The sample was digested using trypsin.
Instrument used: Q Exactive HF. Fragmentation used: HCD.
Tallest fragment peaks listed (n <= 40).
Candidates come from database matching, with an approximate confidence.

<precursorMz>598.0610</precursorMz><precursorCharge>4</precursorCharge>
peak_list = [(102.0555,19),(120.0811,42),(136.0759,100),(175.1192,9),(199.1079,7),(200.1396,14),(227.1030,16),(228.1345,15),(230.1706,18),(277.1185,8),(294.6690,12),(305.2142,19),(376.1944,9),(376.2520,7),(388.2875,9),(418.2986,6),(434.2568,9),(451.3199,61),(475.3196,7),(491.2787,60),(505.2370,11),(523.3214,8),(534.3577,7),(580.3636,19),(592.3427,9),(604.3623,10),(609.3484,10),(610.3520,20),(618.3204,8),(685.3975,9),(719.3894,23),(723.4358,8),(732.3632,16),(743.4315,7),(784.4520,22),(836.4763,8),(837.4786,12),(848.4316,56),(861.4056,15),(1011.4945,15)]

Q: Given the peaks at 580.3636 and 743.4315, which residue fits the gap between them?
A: Gap of 163.0679 observed, consistent with residue mass 163.0633 for tyrosine (Y).

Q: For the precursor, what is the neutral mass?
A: The value is 2388.215 Da, the product of (m/z − 1.00728) and 4.

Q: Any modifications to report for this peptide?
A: Yes. Modification entry: a TMTpro tag on the N-terminus and a TMTpro tag on K15.

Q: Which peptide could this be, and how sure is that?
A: (tmtpro)-EGPPVFEQPEMTYEK(tmtpro) [0.99]

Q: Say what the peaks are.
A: imm(Y) (136.0759), y1 (451.3199), b2 (491.2787), imm(F) (120.0811), b5 (784.4520), y2 (580.3636), whole tag (305.2142), imm(E) (102.0555), PE internal (227.1030), b1 (434.2568), FE internal (277.1185), PE-CO internal (199.1079), y3 (743.4315)

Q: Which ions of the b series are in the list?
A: b1, b2 and b5.

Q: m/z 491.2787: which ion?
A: m/z 491.2787 = b2; the first 2 residues (EG), charge 1+.

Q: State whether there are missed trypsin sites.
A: None.

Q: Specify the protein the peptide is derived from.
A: Ribulose bisphosphate carboxylase/oxygenase activase, chloroplastic (RCA, P10896), residues 378 to 392; the same sequence is also encoded elsewhere (other genes: 1).